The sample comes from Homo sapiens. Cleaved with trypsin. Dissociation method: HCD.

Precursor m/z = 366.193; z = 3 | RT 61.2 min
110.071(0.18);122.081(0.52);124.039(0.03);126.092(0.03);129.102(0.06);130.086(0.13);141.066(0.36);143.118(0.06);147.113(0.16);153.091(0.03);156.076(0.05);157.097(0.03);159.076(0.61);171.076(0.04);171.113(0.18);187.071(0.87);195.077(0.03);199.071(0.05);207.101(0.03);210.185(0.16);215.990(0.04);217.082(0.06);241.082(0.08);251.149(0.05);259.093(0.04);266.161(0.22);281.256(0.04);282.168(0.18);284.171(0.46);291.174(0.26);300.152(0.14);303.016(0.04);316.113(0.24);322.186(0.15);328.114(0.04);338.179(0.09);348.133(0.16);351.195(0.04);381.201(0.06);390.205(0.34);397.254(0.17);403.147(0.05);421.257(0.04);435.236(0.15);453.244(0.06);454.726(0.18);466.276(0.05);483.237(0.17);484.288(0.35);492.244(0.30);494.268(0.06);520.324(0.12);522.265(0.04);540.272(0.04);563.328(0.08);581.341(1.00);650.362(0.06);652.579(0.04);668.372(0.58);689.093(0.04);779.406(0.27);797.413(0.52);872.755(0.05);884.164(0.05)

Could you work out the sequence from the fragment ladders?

Neutral precursor mass: 1095.557 Da, from m/z 366.193 at charge 3+.

The y ions, taken from the C-terminus, build up from water plus a proton (19.018):
y1 147.113: +128.095 = K
y2 284.171: +137.058 = H
y3 397.254: +113.083 = L/I
y4 484.288: +87.034 = S
y5 581.341: +97.053 = P
y6 668.372: +87.031 = S
y7 797.413: +129.041 = E
Beyond the last y ion, up to the whole peptide (MH+): 299.15 = a gap that could be L/I + W

b-ion series, N-terminus onward, starting at 1.007 (a proton):
b2 171.113: +170.106 = a gap that could be A + V, or G + L/I
b3 300.152: +129.039 = E

Putting the steps together: (170.106 Da)EESPSLHK. This is not a full sequence. L is written for L/I.

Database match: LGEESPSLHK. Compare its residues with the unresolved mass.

LG weighs 170.106, for the gap of 170.106.
The whole peptide comes to 1095.556 Da, against 1095.557 measured.

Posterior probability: 0.99
Ion assignments: immonium H 110.071, y1-H2O+ 129.102, y1-NH3+ 130.086, a2+ 143.118, y1+ 147.113, internal GE-CO 159.076, b2+ 171.113, internal GE 187.071, internal ES-H2O 199.071, internal ES 217.082, internal EE-H2O 241.082, internal LH 251.149, internal EE 259.093, y2-H2O+ 266.161, y5-H2O++ 282.168, y2+ 284.171, y5++ 291.174, b3+ 300.152, internal GEE 316.113, internal SLH 338.179, y7-H2O++ 390.205, y3+ 397.254, internal GEES 403.147, internal PSLH 435.236, y8-H2O++ 454.726, y4-H2O+ 466.276, y9-H2O++ 483.237, y4+ 484.288, y9++ 492.244, y5-H2O+ 563.328, y5+ 581.341, y6-H2O+ 650.362, y6+ 668.372, y7-H2O+ 779.406, y7+ 797.413